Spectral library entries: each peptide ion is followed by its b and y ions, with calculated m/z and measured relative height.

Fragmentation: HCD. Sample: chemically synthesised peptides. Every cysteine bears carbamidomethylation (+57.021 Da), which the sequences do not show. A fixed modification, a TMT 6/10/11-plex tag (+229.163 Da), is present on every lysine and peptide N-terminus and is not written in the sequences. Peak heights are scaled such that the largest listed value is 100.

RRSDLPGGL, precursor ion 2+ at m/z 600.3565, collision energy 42
132.102	5	y1
189.123	5	y2
246.145	3	y3
343.198	43	y4
372.719	100	b4^2
386.271	4	b1
429.261	6	b5^2
456.282	10	y5
477.788	2	b6^2
506.298	3	b7^2
534.809	6	b8^2
542.372	3	b2
629.404	2	b3
744.431	6	b4
814.442	2	y8

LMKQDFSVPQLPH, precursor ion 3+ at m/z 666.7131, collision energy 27
156.077	20	y1
253.130	100	y2
366.214	6	y3
537.823	22	b5^2
591.325	8	y5
611.357	4	b6^2
654.873	20	b7^2
704.407	71	b8^2
752.934	2	b9^2
816.963	65	b10^2
873.505	51	b11^2
1407.807	4	b8

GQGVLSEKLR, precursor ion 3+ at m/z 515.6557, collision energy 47
175.119	86	y1
287.192	23	b1
288.203	11	y2
323.234	10	y3^2
387.755	2	y4^2
415.250	35	b2
431.271	4	y5^2
472.272	100	b3
487.813	4	y6^2
537.348	2	y7^2
565.858	4	y8^2
571.340	48	b4
629.382	5	b8^2
629.888	4	y9^2
645.461	4	y3
684.424	13	b5
685.924	6	b9^2
771.456	6	b6
774.503	2	y4
861.536	9	y5
900.499	6	b7
974.620	10	y6
1073.688	2	y7
1130.709	5	y8